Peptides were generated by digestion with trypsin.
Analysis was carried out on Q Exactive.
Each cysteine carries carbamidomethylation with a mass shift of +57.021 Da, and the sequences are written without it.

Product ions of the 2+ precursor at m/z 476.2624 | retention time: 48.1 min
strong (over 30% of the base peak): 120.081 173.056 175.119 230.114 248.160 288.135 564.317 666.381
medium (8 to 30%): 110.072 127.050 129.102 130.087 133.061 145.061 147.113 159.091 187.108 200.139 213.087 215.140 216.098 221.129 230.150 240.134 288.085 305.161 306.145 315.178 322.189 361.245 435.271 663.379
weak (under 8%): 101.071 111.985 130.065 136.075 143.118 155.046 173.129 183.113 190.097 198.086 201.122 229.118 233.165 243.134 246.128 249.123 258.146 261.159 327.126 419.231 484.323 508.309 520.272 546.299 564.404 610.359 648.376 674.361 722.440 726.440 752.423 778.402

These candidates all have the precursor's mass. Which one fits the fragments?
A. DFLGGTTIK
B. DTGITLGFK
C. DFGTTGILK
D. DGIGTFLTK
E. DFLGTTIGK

D

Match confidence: confident
Ions assigned: F immonium at 120.081; y1-18 at 129.102; y1-17 at 130.087; a2 at 145.061; y1 at 147.113; b2-18 at 155.046; b2 at 173.056; y2-18 at 230.150; y2 at 248.160; a3 at 258.146; int(GTF-18) at 288.135; int(GTF) at 306.145; y3 at 361.245; int(IGTF) at 419.231; y4 at 508.309; y6-18 at 648.376; y6 at 666.381